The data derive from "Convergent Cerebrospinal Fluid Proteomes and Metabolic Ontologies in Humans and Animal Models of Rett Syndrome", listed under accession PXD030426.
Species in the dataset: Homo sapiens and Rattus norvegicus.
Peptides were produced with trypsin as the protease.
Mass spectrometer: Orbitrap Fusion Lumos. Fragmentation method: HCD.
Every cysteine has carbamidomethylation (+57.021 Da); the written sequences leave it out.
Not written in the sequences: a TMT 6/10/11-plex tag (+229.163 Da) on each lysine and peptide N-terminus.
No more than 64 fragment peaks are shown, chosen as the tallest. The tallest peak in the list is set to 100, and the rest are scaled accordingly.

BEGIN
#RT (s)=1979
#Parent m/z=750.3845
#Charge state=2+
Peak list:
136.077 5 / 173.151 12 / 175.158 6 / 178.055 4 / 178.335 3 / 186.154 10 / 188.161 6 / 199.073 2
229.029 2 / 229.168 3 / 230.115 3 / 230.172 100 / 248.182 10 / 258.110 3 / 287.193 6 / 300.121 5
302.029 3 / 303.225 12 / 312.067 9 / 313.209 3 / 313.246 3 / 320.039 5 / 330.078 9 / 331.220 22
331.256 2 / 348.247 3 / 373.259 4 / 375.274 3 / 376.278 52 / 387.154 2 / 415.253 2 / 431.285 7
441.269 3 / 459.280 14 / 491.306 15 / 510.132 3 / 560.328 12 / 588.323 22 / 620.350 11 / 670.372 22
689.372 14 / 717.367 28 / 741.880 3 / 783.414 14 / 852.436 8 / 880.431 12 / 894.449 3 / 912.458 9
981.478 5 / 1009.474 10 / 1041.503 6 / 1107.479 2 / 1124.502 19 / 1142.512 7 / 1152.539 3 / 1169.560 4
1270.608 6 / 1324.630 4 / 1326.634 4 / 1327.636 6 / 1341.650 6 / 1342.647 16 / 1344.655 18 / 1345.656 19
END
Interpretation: TQEEYEDK [99%]
Formula: C59[13C]8H104N12[15N]2O24
Calculated mass: 1498.7557 Da
Mass error: -0.8 ppm
Explained intensity: 65%
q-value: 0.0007
Protein: Versican core protein (VCAN, P13611)
Species: Homo sapiens
Precursor neutral mass: 1498.754 Da
Fragment annotation:
m/z 376.278: y1
m/z 491.306: y2
m/z 620.350: y3
m/z 783.414: y4
m/z 912.458: y5
m/z 1041.503: y6
m/z 1169.560: y7
m/z 331.220: b1
m/z 459.280: b2
m/z 588.323: b3
m/z 717.367: b4
m/z 880.431: b5
m/z 1009.474: b6
m/z 1124.502: b7
m/z 894.449: y5-H2O
m/z 1152.539: y7-NH3
m/z 441.269: b2-H2O
m/z 1107.479: b7-NH3
m/z 303.225: a1
m/z 431.285: a2
m/z 560.328: a3
m/z 689.372: a4
m/z 852.436: a5
m/z 981.478: a6
m/z 741.880: prec-NH3^2
m/z 230.115: QE-CO internal
m/z 258.110: QE internal
m/z 387.154: QEE internal
m/z 136.077: imm. Y
m/z 230.172: whole tag